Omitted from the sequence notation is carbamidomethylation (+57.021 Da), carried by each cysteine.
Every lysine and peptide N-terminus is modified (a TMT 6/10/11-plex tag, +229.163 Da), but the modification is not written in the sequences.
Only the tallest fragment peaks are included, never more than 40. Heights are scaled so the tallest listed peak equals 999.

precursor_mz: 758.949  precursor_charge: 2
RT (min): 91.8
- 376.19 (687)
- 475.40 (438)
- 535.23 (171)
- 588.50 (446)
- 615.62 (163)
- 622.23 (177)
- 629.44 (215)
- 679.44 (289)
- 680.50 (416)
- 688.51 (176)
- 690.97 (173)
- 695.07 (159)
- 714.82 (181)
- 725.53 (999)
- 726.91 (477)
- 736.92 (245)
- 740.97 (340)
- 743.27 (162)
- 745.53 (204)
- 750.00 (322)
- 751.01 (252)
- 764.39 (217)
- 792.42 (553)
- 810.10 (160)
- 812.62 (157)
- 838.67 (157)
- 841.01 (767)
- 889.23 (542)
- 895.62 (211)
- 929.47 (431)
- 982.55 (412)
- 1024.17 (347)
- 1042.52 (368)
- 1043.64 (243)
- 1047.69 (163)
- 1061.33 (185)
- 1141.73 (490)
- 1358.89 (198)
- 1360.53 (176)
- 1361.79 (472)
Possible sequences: {"SSMSGLHLVK": "99%"}
Modified residues: only the fixed ones
Elemental formula: C61[13C]8H119N15[15N]2O18S
Backbone bonds with an ion: 7 of 9
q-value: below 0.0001
Protein: Acetyl-CoA carboxylase 1 (ACACA, Q13085)
Taxon: Homo sapiens
Neutral mass: 1515.883 Da
Order not fixed by the main ion series: S1-M3
Ions assigned:
376.19 → a2 or y1
475.40 → y2
535.23 → b3
588.50 → y3
622.23 → b4
679.44 → b5
725.53 → y4
750.00 → prec-H2O^2+
792.42 → b6
838.67 → y5
895.62 → y6
929.47 → b7
982.55 → y7
1042.52 → b8
1043.64 → b8 isotope
1141.73 → b9

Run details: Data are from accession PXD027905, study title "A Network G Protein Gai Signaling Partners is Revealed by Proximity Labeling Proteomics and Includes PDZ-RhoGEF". The sample was obtained from Homo sapiens. The protease used was trypsin. Tandem mass spectra were obtained on Orbitrap Fusion by means of CID fragmentation. The fragment scans are low resolution (about ±0.5 m/z).